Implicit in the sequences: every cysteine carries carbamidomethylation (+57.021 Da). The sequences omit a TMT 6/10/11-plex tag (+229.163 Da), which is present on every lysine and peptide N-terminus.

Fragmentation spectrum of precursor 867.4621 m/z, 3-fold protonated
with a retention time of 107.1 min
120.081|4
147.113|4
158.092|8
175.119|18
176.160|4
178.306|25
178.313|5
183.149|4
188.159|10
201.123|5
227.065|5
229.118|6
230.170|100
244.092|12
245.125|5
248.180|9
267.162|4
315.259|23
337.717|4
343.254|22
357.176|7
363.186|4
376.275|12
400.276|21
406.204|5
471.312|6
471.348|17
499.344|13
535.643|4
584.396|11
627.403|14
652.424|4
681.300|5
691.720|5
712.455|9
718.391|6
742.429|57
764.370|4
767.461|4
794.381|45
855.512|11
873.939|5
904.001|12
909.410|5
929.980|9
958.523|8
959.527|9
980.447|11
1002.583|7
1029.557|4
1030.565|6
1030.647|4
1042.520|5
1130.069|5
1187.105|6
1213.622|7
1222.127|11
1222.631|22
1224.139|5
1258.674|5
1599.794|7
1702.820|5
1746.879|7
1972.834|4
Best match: LGVQDLFSSSKADLSGMSGSR
Posterior probability: 0.99
Modifications: only the fixed ones | Molecular formula: C105[13C]8H188N28[15N]2O37S | Bond coverage: 13 of 20 | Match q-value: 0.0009 | Precursor neutral mass: 2599.364 Da | Order taken from the database: S8-K11, S15-M17, S18-S20
Explained peaks: F immonium 120.081, y1-17 158.092, y1 175.119, internal-LS 201.123, internal-DL 229.118, tag ion 230.170, internal-QD 244.092, y2-17 245.125, a1 315.259, b1 343.254, internal-QDL 357.176, b2 400.276, y4 406.204, a3 471.348, b3 499.344, b4 627.403, y7 681.300, b5 742.429, y8 794.381, b6 855.512, b13^2 904.001, y9 909.410, y16^2 929.980, y10 980.447, b7 1002.583, y18-18^2 1042.520

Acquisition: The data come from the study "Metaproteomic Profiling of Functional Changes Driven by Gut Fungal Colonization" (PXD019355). The analysed material came from Mus musculus. Experimental condition: material: jejunal tissue. Proteins were digested with trypsin. MS/MS on Orbitrap Fusion Lumos, fragmentation by HCD.